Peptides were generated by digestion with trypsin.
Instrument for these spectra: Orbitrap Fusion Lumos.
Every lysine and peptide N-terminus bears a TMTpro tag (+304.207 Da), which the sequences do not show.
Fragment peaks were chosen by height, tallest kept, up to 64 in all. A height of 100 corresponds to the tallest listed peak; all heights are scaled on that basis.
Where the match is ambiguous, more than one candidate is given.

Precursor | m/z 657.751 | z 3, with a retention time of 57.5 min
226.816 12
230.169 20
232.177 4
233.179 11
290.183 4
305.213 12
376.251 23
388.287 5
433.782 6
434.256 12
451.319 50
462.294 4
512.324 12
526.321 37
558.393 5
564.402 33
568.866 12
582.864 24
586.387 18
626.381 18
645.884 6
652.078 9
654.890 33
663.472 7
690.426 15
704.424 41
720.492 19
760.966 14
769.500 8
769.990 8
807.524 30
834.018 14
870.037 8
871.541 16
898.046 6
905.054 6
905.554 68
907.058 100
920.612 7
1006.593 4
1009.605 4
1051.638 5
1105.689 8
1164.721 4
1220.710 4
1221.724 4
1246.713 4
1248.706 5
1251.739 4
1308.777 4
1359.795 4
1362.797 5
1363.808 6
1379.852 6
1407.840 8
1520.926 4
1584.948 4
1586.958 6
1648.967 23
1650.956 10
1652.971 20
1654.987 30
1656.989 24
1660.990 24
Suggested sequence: EKGQLSGVIK (prob. 0.99)
Modifications: only the fixed ones | Theoretical neutral mass: 1970.2346 Da | Neutral mass: 1970.231 Da | Order taken from the database: none
Peak annotations: 451.319 y(1), 564.402 y(2), 663.472 y(3), 720.492 y(4), 807.524 y(5), 920.612 y(6), 1105.689 y(8), 769.500 y(9)²⁺, 434.256 b(1), 433.782 b(2)²⁺, 462.294 b(3)²⁺, 1051.638 b(4), 526.321 b(4)²⁺, 1164.721 b(5), 582.864 b(5)²⁺, 626.381 b(6)²⁺, 1308.777 b(7), 654.890 b(7)²⁺, 1407.840 b(8), 704.424 b(8)²⁺, 1520.926 b(9), 760.966 b(9)²⁺, 645.884 b(7)-H2O²⁺, 1379.852 a(8), 652.078 precursor-NH3³⁺, 305.213 whole tag